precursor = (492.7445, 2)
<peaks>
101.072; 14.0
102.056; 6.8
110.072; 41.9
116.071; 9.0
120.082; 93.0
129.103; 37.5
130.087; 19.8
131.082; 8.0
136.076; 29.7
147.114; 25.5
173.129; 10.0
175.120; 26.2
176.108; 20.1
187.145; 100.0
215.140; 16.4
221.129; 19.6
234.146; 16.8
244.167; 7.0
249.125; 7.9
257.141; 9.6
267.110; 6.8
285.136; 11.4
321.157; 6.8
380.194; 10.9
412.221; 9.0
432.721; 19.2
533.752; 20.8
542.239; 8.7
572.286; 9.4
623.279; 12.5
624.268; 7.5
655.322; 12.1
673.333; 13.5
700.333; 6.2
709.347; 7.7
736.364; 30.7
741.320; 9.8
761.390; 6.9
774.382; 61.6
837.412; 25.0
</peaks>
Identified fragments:
147.114 y1 +K
244.167 y2 +P
623.279 y5 +NE[+21.9819]N
736.364 y6 +L
837.412 y7 +T
249.125 b2 +FT
741.320 b6
129.103 y1-H2O
130.087 y1-NH3
221.129 a2
120.082 imm. F
Top candidate: FTLNENPK with a sodium ion in place of a proton (+21.982 Da) (unlocalised) 90%
Source protein: Peroxisomal catalase (CAT1, O13289); Location: 294-301; Species: Candida albicans

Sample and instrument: The origin of the sample is Candida albicans. Recorded for this sample: material: isolated mitochondria; extract: FASP trypsin digest. Proteolytic enzyme: trypsin. Recorded with HCD fragmentation (instrument: LTQ Orbitrap Elite).